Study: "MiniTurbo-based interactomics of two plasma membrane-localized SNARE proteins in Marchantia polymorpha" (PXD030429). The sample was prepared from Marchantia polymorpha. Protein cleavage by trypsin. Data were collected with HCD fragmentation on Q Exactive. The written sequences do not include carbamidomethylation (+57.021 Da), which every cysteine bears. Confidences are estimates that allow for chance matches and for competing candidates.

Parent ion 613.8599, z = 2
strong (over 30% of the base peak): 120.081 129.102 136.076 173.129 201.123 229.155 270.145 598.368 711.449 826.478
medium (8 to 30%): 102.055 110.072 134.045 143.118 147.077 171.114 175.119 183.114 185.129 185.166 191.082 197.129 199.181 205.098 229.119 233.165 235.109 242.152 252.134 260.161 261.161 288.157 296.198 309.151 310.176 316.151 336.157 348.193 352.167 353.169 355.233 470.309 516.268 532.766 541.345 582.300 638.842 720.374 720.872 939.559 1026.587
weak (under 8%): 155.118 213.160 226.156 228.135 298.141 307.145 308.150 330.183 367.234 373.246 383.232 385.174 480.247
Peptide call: LSSIDIGAPVVR - 99%
Modifications: none
Monoisotopic mass: 1225.7030 Da
Precursor error: +1.8 ppm
Share of listed intensity explained: 50%
Cleavages seen: 8 of 11
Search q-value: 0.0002
Precursor neutral mass: 1225.705 Da
Fragment ions: 143.118 (internal IG-CO); 171.114 (internal IG); 173.129 (a2); 175.119 (y1); 183.114 (b2-H2O); 197.129 (internal PV); 201.123 (b2); 229.119 (internal ID); 242.152 (internal IGA); 260.161 (a3); 270.145 (b3-H2O); 288.157 (b3); 296.198 (internal PVV); 298.141 (internal SID-H2O); 316.151 (internal SID); 367.234 (internal APVV); 383.232 (b4-H2O); 470.309 (y4); 516.268 (b5); 541.345 (y5); 598.368 (y6); 711.449 (y7); 826.478 (y8); 939.559 (y9); 1026.587 (y10)